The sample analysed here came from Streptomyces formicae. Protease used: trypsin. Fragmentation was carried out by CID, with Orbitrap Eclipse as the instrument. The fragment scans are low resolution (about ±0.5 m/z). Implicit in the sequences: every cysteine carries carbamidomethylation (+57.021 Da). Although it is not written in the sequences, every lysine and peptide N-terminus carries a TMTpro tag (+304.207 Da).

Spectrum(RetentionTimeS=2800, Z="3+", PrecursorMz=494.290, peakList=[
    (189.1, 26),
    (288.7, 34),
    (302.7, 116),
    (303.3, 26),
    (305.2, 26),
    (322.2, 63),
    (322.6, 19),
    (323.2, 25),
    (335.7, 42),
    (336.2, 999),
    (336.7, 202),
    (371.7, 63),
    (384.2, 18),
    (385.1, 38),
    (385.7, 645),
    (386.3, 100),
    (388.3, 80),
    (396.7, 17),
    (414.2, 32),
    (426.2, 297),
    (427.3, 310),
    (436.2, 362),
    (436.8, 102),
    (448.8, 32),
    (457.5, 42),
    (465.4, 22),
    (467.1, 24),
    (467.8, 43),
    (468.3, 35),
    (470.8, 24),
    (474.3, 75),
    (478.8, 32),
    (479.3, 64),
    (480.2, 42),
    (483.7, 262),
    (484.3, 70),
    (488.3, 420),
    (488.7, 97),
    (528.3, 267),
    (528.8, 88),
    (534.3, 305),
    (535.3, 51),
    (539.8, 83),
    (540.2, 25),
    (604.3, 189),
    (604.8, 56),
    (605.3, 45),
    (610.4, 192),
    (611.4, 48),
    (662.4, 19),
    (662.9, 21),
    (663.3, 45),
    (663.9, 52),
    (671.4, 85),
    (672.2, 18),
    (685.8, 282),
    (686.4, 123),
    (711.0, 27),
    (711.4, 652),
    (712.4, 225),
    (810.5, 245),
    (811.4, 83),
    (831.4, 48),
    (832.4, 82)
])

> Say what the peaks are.
ion	m/z
y4	426.2
y6	610.4
y7	711.4
y8	810.5
y9++	474.3
b3	534.3
b4	671.4
b4++	336.2
b5++	385.7
b6++	436.2
b8++	528.3
y5-H2O	479.3
b6-H2O++	427.3
b7-H2O++	483.7
p-H2O+++	488.3
b3 isotope	535.3
y6 isotope	611.4
b4 isotope	672.2
y7 isotope	712.4
y8 isotope	811.4

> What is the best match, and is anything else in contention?
  SAAHVTLAPGPR (prob. 0.99)

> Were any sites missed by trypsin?
Zero missed sites.

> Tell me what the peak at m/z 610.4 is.
Identity of m/z 610.4: y6 - the last 6 residues (LAPGPR), charge 1+.

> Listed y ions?
y4, y6, y7, y8 and y9.

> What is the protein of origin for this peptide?
DUF676 domain-containing protein (KY5_3666, A0A291QB45), residues 21 to 32.